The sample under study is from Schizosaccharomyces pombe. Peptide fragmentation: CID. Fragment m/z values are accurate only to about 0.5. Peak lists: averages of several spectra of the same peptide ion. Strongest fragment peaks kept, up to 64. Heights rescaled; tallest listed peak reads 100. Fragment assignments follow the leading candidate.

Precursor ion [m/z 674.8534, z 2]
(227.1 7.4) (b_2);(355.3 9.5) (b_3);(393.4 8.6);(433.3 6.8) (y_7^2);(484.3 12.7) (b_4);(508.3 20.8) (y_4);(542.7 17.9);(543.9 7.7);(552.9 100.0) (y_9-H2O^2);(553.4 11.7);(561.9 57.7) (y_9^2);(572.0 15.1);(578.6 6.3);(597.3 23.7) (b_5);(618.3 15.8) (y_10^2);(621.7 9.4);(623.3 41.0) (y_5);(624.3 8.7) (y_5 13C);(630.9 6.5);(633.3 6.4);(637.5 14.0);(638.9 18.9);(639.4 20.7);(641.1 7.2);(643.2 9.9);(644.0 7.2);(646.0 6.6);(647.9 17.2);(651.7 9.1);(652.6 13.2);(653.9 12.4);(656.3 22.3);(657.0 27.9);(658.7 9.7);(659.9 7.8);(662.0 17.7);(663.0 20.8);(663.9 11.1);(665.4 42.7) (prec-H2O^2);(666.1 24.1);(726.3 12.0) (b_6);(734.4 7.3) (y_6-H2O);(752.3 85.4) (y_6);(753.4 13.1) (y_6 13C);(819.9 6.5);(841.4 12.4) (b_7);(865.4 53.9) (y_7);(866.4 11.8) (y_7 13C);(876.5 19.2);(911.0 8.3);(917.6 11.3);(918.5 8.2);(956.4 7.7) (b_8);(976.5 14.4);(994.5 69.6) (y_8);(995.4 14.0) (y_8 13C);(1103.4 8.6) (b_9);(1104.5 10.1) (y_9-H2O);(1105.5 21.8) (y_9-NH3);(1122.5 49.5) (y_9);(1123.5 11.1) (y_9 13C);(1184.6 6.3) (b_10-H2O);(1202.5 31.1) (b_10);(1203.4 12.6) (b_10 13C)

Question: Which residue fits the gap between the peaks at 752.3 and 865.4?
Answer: The spacing of 113.1 matches leucine or isoleucine (L/I), whose residue mass is 113.1.

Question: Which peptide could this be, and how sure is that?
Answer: {"ILQELEDDFVK": "near certain, 99%"}

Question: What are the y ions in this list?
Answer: y4, y5, y6, y7, y8, y9 and y10.